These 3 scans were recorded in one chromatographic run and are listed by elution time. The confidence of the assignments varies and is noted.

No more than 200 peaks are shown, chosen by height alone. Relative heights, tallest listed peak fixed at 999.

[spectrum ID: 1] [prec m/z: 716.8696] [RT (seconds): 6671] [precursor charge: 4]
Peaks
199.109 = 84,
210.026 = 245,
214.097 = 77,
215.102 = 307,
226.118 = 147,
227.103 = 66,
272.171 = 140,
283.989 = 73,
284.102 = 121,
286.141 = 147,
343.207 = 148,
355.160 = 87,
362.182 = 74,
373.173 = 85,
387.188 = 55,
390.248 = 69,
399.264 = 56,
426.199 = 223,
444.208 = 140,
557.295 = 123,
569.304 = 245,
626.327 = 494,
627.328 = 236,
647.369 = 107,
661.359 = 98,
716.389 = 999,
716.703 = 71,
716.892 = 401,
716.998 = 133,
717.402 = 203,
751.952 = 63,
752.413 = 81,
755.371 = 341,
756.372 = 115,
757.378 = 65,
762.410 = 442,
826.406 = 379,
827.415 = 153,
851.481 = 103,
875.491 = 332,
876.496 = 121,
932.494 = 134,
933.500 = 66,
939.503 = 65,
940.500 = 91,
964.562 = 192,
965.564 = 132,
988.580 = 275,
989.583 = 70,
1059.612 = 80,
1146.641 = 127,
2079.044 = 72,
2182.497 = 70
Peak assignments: 272.171 y2, 343.207 y3, 569.304 y5, 626.327 y6, 755.371 y7, 826.406 y8, 939.503 y9, 752.413 b6, 851.481 b7, 964.562 b8, 355.160 internal AEGP, 387.188 internal ADSI, 627.328 y6 M+1, 756.372 y7 M+1, 757.378 y7 M+2, 827.415 y8 M+1, 940.500 y9 M+1, 965.564 b8 M+1
Potential peptides:
#1 KFHPIEVLPTAASASTADSIAEGPEAPR at M+2	90%
Mods: none
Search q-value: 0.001

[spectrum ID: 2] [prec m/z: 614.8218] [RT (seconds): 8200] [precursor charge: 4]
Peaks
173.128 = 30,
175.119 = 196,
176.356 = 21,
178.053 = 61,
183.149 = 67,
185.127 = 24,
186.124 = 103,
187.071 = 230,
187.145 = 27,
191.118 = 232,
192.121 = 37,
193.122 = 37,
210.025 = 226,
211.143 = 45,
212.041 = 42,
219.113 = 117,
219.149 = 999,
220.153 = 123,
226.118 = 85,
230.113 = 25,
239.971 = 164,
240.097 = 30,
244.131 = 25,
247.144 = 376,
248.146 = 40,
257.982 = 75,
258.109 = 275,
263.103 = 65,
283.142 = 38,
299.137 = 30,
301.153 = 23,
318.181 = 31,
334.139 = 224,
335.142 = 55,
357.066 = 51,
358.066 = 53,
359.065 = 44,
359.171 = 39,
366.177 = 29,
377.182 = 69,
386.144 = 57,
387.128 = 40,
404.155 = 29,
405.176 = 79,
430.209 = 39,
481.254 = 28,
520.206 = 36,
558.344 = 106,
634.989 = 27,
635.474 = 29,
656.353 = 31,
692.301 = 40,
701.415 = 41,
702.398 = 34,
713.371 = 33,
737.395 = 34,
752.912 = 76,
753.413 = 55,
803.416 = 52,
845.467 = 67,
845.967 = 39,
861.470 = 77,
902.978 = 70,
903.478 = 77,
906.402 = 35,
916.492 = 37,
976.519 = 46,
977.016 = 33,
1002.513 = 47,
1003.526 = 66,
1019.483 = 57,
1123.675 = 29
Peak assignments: 175.119 y1, 558.344 y4, 702.398 y11++, 752.912 y12++, 845.467 y14++, 902.978 y15++, 976.519 y16++, 713.371 y18+++, 247.144 b2, 318.181 b3, 656.353 y5-NH3, 803.416 y6-NH3, 916.492 y7-NH3, 1003.526 y17-NH3++, 219.149 a2, 258.109 internal ADA, 301.153 internal DGK, 334.139 internal FAD, 405.176 internal FADA, 220.153 a2 M+1, 248.146 b2 M+1, 335.142 internal FAD M+1, 753.413 y12++ M+1, 845.967 y14++ M+1, 903.478 y15++ M+1, 977.016 y16++ M+1
Potential peptides:
#1 VFADAFDGKTLDEILFDVQRR at M+1	90%
Mods: none
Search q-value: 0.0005

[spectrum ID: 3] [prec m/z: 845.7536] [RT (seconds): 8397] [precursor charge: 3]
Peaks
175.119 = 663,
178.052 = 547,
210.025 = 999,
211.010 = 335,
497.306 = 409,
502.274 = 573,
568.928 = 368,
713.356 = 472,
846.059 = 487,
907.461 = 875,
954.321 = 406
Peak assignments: 175.119 y1, 502.274 y4, 713.356 b7, 907.461 b9
Potential peptides:
#1 WLAGDAVPPC[+57.0215]AYALAALYEAQQR at M+1	45%

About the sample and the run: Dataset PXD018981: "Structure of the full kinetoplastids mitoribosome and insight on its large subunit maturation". The study's record names Leishmania tarentolae and Trypanosoma cruzi cruzi. Proteins were subjected to digestion with trypsin. For these measurements the instrument was Q Exactive and fragmentation was done by HCD.